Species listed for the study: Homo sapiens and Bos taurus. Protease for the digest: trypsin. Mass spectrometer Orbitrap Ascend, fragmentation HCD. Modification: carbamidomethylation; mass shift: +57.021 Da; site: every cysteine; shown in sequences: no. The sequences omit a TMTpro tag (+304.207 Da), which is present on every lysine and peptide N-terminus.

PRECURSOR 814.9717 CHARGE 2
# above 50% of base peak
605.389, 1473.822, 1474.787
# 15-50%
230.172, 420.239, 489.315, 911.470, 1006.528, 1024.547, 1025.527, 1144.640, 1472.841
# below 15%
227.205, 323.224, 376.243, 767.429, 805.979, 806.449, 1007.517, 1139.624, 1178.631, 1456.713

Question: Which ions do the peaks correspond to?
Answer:
- y3, 605.39
- b1, 420.24
- b4, 767.43
- b6, 911.47
- b7, 1024.55
- b9, 1178.63
- parent-NH3++, 806.45

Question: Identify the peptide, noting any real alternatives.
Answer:
* DSFLGSIPGK, probability 99%

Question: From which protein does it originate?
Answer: Isoleucine--tRNA ligase, mitochondrial (IARS2, Q9NSE4, Homo sapiens), residues 887 to 896; the same sequence is also encoded elsewhere (other genes: 1).